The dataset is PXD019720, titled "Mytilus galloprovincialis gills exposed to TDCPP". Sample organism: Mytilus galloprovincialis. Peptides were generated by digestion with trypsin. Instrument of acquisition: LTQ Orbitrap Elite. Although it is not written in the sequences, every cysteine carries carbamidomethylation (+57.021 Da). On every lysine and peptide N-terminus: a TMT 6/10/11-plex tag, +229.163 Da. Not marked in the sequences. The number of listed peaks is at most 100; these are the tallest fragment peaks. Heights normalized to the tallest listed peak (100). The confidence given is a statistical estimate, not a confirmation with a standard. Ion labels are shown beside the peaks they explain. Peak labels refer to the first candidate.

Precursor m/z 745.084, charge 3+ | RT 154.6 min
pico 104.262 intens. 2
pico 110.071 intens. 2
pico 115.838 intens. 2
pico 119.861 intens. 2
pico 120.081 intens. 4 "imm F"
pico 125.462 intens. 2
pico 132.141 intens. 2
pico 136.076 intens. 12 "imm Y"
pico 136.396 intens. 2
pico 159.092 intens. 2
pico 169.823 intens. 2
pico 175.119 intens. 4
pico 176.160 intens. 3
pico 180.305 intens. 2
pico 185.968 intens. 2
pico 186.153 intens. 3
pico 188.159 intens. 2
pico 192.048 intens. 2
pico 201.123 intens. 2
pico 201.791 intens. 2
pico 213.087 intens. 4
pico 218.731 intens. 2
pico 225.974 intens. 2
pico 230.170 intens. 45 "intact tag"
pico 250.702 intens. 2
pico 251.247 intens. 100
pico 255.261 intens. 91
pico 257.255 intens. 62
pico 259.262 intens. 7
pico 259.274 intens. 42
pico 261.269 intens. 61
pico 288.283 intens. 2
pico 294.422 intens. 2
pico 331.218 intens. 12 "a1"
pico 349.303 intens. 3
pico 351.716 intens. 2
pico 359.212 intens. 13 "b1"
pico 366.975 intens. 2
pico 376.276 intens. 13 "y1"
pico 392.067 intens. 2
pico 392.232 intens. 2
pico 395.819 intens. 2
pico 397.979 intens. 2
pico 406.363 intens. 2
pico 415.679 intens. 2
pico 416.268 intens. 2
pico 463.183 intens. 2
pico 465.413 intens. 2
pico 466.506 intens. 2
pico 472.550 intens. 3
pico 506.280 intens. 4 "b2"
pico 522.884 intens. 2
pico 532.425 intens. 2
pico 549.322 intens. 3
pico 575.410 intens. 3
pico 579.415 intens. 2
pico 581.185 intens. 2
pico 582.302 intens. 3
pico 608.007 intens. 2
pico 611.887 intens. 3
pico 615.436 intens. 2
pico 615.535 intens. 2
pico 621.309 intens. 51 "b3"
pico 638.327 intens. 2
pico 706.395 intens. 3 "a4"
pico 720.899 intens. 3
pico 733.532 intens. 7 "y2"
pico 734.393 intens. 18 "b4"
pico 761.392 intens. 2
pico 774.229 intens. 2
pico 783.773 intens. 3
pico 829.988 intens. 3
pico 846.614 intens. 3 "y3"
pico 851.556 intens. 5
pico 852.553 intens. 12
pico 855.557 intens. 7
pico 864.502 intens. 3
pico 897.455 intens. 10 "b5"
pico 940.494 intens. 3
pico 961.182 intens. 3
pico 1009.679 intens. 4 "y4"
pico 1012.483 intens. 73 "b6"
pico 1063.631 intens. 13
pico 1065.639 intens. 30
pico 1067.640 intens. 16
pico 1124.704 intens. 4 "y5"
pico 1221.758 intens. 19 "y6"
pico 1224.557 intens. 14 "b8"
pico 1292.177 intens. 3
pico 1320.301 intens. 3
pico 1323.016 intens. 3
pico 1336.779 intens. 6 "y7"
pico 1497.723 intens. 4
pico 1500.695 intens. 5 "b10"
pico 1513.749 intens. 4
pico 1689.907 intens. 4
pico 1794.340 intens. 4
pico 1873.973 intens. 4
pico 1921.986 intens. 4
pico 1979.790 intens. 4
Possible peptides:
#1 EFDLYDPDYLKK | 0.99
Formula: C97[13C]12H164N17[15N]3O29
Backbone bonds with an ion: 11 of 11
Protein: RIB43A-like with coiled-coils protein 2 (MGAL_10B031858, A0A8B6FBZ7)
Location: 110-121
Species: Mytilus galloprovincialis
Precursor neutral mass: 2232.230 Da